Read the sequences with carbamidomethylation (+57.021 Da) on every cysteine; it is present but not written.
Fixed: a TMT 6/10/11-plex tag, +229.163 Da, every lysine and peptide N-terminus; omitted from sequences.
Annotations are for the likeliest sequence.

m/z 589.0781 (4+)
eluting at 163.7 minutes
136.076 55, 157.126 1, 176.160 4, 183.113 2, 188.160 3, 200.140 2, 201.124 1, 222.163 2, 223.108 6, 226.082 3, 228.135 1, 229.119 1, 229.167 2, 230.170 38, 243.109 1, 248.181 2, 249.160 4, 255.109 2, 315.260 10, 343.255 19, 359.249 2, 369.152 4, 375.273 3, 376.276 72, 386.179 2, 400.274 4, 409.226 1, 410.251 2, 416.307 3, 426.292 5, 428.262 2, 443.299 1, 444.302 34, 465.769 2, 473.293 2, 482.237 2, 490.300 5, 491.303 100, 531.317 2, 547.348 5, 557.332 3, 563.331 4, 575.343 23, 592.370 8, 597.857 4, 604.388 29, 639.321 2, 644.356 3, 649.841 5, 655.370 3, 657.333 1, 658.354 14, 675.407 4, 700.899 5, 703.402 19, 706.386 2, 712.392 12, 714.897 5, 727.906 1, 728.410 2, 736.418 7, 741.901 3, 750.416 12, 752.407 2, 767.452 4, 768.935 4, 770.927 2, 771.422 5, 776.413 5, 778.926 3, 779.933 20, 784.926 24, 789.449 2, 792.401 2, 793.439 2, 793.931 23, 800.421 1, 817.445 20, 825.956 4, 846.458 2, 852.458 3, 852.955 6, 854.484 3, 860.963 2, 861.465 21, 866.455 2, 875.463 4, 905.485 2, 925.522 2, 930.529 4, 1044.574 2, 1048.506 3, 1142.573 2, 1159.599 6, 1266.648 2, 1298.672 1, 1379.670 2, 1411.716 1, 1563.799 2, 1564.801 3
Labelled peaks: 376.276 (y1), 491.303 (y2), 604.388 (y3), 767.452 (y4), 854.484 (y5), 925.522 (y6), 597.857 (y8^2), 655.370 (y9^2), 712.392 (y10^2), 768.935 (y11^2), 825.956 (y12^2), 343.255 (b1), 444.302 (b2), 575.343 (b3), 703.402 (b4), 817.445 (b5), 930.529 (b6), 1044.574 (b7), 1159.599 (b8), 658.354 (b9^2), 714.897 (b10^2), 750.416 (b11^2), 793.931 (b12^2), 875.463 (b13^2), 359.249 (y1-NH3), 473.293 (y2-H2O), 426.292 (b2-H2O), 557.332 (b3-H2O), 800.421 (b5-NH3), 1142.573 (b8-NH3), 1298.672 (b9-NH3), 649.841 (b9-NH3^2), 706.386 (b10-NH3^2), 741.901 (b11-NH3^2), 784.926 (b12-H2O^2), 866.455 (b13-H2O^2), 315.260 (a1), 416.307 (a2), 547.348 (a3), 675.407 (a4), 789.449 (a5), 200.140 (NL-CO internal), 201.124 (LD-CO internal), 228.135 (NL internal), 229.119 (LD internal), 243.109 (QN internal), 386.179 (NDR internal), 428.262 (RLAS internal), 136.076 (imm Y), 230.170 (intact tag)
Putative peptide: LTMQNLNDRLASYLDK
Probability correct: 0.60
Alternative assignments: ITMQNLNDRLASYLDK (0.35)
The I/L forms fit the peaks equally well.
Observed mass: 2352.283 Da

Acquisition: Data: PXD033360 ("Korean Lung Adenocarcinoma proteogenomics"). The sample was obtained from Homo sapiens. Experimental condition: material: lung tissue; clinical group: never-smoker lung adenocarcinoma without EGFR or ALK alteration; extract: tryptic peptides, high-pH reversed-phase fraction, global proteome; fraction: 18. Proteolysis was carried out with trypsin. The instrument was Q Exactive, and the fragmentation method was HCD.